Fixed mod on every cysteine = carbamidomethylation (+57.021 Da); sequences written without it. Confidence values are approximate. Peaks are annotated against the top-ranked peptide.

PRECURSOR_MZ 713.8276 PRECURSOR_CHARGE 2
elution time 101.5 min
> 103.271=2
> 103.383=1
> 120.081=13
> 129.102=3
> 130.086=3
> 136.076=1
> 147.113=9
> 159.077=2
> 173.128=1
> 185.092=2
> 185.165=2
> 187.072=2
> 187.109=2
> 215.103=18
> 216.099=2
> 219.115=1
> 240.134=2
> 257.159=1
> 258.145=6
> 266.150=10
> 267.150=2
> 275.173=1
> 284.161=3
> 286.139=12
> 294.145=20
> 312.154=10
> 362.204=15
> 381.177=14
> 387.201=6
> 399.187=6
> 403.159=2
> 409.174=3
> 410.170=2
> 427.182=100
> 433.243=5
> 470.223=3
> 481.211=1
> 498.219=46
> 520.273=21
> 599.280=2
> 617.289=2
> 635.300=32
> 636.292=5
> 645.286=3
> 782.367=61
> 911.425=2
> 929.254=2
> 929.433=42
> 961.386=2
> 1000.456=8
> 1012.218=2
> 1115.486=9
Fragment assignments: 147.113 y1 +K; 275.173 y2 +Q; 362.204 y3 +S; 433.243 y4 +A; 520.273 y5 +S; 635.300 y6 +D; 782.367 y7 +F; 929.433 y8 +F; 1115.486 y10 +DA; 312.154 b3 +(-17.03)-QTV; 427.182 b4 +D; 498.219 b5 +A; 645.286 b6 +F; 129.102 y1-H2O; 130.086 y1-NH3; 257.159 y2-H2O; 258.145 y2-NH3; 617.289 y6-H2O; 911.425 y8-H2O; 599.280 y11-NH3++; 294.145 b3-H2O; 409.174 b4-H2O; 185.092 a2; 284.161 a3; 399.187 a4; 470.223 a5; 159.077 int(SA); 187.072 int(DA); 187.109 int(VD-CO); 215.103 int(VD); 216.099 int(SQ); 219.115 int(AF); 286.139 int(VDA); 410.170 int(FFD); 481.211 int(DAFF); 120.081 F immonium
Candidate: (-17.03)-QTVDAFFDSASQK - confident
Monoisotopic mass: 1425.6412 Da
Matched intensity: 88%
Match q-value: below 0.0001
Protein match: Protein TrbI (trbI, P18006)
Taxon: Escherichia coli
Order not shown by the fragments: Q1-V3

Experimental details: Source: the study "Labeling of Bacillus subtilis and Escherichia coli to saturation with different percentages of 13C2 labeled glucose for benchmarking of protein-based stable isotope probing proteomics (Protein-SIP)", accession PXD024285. Species listed for the study: Escherichia coli and Bacillus subtilis subsp. subtilis 6051-HGW. Protease used: trypsin. Acquisition: HCD on Q Exactive Plus.